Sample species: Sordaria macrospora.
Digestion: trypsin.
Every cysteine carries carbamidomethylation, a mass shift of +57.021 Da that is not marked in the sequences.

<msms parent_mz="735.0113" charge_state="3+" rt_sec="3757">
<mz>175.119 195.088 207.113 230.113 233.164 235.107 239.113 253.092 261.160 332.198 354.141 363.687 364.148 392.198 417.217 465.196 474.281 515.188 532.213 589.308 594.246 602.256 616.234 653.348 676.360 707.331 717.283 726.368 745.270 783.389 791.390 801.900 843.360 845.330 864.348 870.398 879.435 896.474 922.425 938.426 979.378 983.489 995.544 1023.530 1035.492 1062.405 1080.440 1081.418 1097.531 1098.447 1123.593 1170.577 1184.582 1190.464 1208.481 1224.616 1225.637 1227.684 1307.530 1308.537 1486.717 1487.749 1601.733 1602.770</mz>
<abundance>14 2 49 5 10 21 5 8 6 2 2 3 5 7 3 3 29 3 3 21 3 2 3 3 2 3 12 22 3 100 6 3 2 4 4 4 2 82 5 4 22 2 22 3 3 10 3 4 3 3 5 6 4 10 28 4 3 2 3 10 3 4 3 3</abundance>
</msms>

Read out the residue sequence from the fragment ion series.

The precursor has m/z 735.0113 and charge 3+, which gives a neutral mass of 2202.012 Da.

The y ladder begins at 19.018 (water plus a proton) and is read from the C-terminus:
y1 175.119: +156.101 = R
y3 474.281: +299.162 = perhaps L/I + W (order unknown)
y4 589.308: +115.027 = D
y5 726.368: +137.060 = H
y6 783.389: +57.021 = G
y7 896.474: +113.085 = L/I
y8 995.544: +99.070 = V
y9 1123.593: +128.049 = Q
From: last y ion; to: whole peptide (MH+); difference: 1079.43 = a gap that this step does not resolve

b series, read from the N-terminus, beginning at a proton (1.007):
b2 235.107: +234.100 = perhaps A + Y, or F + S, or H + P (order unknown)
b3 364.148: +129.041 = E
b4 465.196: +101.048 = T
b5 602.256: +137.060 = H
b6 717.283: +115.027 = D
b7 864.348: +147.065 = F
b8 979.378: +115.030 = D
b10 1208.481: +229.103 = perhaps Q + T (order unknown)

From b 979.378, y 1123.593 and the neutral mass: 101.06 = T

Sequence with mass gaps: <234.100>ETHDFDTQVLGHD<299.162>R. Leu and Ile weigh the same, so both are written L.

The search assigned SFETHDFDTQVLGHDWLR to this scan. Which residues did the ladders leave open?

234.100: SF, 234.100 by calculation
299.162: WL, 299.163 by calculation
Whole peptide: calculated 2202.013 Da, measured 2202.012.

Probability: 99%
Peak annotations:
mz,ion
175.12,y1+
474.28,y3+
589.31,y4+
726.37,y5+
363.69,y5++
783.39,y6+
392.20,y6++
896.47,y7+
995.54,y8+
1123.59,y9+
235.11,b2+
364.15,b3+
465.20,b4+
602.26,b5+
717.28,b6+
864.35,b7+
979.38,b8+
1208.48,b10+
879.44,y7-NH3+
1062.41,b9-H2O+
1190.46,b10-H2O+
207.11,a2+
195.09,internal GH
230.11,internal TQ
239.11,internal TH
253.09,internal HD
354.14,internal THD
515.19,internal HDFD